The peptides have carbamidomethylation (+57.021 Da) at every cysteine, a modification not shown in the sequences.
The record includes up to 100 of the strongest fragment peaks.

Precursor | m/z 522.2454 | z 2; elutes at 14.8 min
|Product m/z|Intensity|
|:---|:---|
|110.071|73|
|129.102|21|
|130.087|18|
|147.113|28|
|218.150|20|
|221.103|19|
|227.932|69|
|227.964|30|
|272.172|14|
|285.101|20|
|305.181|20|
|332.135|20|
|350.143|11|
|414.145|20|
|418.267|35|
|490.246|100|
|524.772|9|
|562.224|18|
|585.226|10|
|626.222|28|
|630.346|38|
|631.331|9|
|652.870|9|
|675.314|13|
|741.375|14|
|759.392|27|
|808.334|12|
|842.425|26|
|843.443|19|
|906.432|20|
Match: HM[Oxidation]EPDLSAK
Chance of being right: 0.99
Precursor mass error: +0.9 ppm; Matched intensity: 74%; Protein match: Evolutionarily conserved signaling intermediate in Toll pathway, mitochondrial (Ecsit, Q9QZH6); Protein positions: 233-241; Observed mass: 1042.476 Da; Residues whose order the peaks leave open: P4-D5
Ions assigned: y1+ (147.113), y2+ (218.150), y3+ (305.181), y4+ (418.267), y6+ (630.346), y7+ (759.392), y8+ (906.432), b2+ (285.101), b3+ (414.145), b5+ (626.222), y1-H2O+ (129.102), y1-NH3+ (130.087), y7-H2O+ (741.375), y8-CH4SO+ (842.425), b2-CH4SO+ (221.103), b5-CH4SO+ (562.224), b6-CH4SO+ (675.314), b7-H2O+ (808.334), p-CH4SO++ (490.246), imm(H) (110.071)

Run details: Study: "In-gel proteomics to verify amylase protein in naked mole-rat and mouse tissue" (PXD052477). Species in the dataset: Mus musculus and Heterocephalus glaber. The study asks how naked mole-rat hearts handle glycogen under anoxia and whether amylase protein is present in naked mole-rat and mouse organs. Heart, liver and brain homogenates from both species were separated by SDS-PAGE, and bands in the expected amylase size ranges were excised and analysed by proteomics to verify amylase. Experimental condition: extract: in-gel tryptic digest. Digestion: trypsin. How were the spectra acquired? On Orbitrap Exploris 480, using HCD.